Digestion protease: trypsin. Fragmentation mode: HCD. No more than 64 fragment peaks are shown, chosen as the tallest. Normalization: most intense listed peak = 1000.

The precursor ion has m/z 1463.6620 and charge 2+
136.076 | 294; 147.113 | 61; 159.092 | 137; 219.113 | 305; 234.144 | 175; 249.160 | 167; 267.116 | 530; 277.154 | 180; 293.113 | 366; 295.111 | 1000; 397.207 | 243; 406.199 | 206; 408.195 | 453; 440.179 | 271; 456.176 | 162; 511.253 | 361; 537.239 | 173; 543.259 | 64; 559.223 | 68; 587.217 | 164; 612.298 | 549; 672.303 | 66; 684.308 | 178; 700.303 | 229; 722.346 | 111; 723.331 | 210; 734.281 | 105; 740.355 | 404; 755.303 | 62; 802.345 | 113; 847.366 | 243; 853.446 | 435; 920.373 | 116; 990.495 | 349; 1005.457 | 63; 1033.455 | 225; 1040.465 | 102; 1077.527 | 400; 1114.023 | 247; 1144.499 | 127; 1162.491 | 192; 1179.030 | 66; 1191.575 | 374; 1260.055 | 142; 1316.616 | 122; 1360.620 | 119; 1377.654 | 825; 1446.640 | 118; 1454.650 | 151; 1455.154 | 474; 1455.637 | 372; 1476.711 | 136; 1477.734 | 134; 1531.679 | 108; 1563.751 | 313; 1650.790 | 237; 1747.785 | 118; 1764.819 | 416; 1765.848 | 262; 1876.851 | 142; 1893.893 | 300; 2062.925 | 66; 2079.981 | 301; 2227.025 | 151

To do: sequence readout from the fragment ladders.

The precursor at m/z 1463.6620, charge 2+, has a neutral mass of 2925.309 Da.

In the y series, reading runs from the C-terminus and begins at water plus a proton (19.018):
y1 147.113: +128.095 = K
y2 234.144: +87.031 = S
y3 397.207: +163.063 = Y
y4 511.253: +114.046 = N
y5 612.298: +101.045 = T
y6 740.355: +128.057 = Q
y7 853.446: +113.091 = L/I
y8 990.495: +137.049 = H
y9 1077.527: +87.032 = S
y10 1191.575: +114.048 = N
y11 1377.654: +186.079 = W
y12 1476.711: +99.057 = V
y13 1563.751: +87.040 = S
y14 1650.790: +87.039 = S
y15 1764.819: +114.029 = N
y(n) 2227.025: +462.206 = a gap of unknown composition
The gap from the last y ion to the whole peptide (MH+) is 699.29, which corresponds to a gap of unknown composition

Reading the b ions from the N-terminus, with a proton (1.007) as the start:
b2 295.111: +294.104 = a gap that could be F + M(+15.99), or M + Y
b3 408.195: +113.084 = L/I
b5 700.303: +292.108 = a gap that could be E + Y
b6 847.366: +147.063 = F
b7 1033.455: +186.089 = W
b8 1162.491: +129.036 = E

These singly charged ions give only part of the sequence: <294.104>L<292.108>FWENSSVWNSHLQTNYSK. L stands for leucine or isoleucine, which have the same mass.

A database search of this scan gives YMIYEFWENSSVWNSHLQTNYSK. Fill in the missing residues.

The gap of 294.104 is YM, calculated 294.104.
The gap of 292.108 is YE, calculated 292.106.
The peptide's calculated mass is 2925.307 Da.

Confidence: 0.99
Explained peaks: 295.111 b2, 1377.654 y11, 612.298 y5, 267.116 a2, 1455.154 precursor-NH3^2, 408.195 b3, 853.446 y7, 1764.819 y15, 740.355 y6, 1077.527 y9, 1191.575 y10, 293.113 internal-YE, 511.253 y4, 990.495 y8, 1563.751 y13, 2079.981 y17, 1893.893 y16, 136.076 imm(Y), 440.179 internal-YEF, 1114.023 y18^2, 397.207 y3, 847.366 b6, 1650.790 y14, 700.303 b5, 1033.455 b7, 723.331 y6-NH3, 406.199 internal-IYE, 1162.491 b8, 277.154 internal-IY, 234.144 y2, 537.239 internal-MIYE, 249.160 internal-IY-CO, 1454.650 precursor-H2O^2, 2227.025 y18, 1876.851 y16-NH3, 1260.055 y20^2, 159.092 imm(W), 1476.711 y12, 1144.499 b8-H2O, 1316.616 y21^2, 1360.620 y11-NH3, 1747.785 y15-NH3, 722.346 y6-H2O, 1531.679 b12-H2O, 1040.465 y17^2, 2062.925 y17-NH3, 672.303 a5, 1005.457 a7, 147.113 y1